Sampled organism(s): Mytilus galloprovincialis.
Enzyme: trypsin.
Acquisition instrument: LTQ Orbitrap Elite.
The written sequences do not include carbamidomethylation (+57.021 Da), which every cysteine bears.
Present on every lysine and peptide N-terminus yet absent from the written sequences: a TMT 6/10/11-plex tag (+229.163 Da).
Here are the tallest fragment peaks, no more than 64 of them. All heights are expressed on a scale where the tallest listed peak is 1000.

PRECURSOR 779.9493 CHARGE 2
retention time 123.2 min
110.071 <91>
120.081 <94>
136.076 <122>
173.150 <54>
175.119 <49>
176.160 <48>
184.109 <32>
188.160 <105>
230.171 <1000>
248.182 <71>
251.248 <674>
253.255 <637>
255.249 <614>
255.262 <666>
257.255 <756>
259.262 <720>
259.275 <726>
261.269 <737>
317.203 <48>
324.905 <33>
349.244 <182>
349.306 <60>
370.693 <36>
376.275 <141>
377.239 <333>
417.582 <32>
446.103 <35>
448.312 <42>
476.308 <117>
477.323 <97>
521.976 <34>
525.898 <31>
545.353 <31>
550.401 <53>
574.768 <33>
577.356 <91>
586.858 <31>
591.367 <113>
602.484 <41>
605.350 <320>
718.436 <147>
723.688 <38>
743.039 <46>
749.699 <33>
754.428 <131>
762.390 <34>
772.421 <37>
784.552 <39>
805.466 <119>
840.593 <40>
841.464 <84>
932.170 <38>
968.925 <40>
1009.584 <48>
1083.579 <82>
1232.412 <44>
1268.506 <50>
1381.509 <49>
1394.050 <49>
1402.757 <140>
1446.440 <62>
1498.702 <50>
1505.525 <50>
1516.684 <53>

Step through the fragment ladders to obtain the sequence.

The precursor at m/z 779.9493, charge 2+, has a neutral mass of 1557.884 Da.

y series, reading in from the C-terminus, initial value water plus a proton (19.018):
y1 376.275: +357.257 = K(+229.16)
y2 477.323: +101.048 = T
y3 591.367: +114.044 = N
y4 754.428: +163.061 = Y
y5 841.464: +87.036 = S
y7 1083.579: +242.115 = tentatively E + L/I, or N + Q, order unknown
From the last y ion up to MH+: 475.31 = tentatively F + V, after taking off the terminal +229.16, order unknown

Starting from a proton (1.007), the b series reads from the N-terminus:
b1 377.239: +376.232 = F with the terminal +229.16
b2 476.308: +99.069 = V
b3 605.350: +129.042 = E
b4 718.436: +113.086 = L/I
b5 805.466: +87.030 = S

This spectrum was matched to FVELSYNTK, which has a computed mass of 1557.881 Da. The steps do not tell L from I, so the letters chosen there are not shown by the ladders.

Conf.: 0.99
Assigned peaks: 120.081: imm F; 136.076: imm Y; 230.171: intact tag; 349.244: a1; 376.275: y1; 377.239: b1; 448.312: a2; 476.308: b2; 477.323: y2; 577.356: a3; 591.367: y3; 605.350: b3; 718.436: b4; 754.428: y4; 805.466: b5; 841.464: y5; 1083.579: y7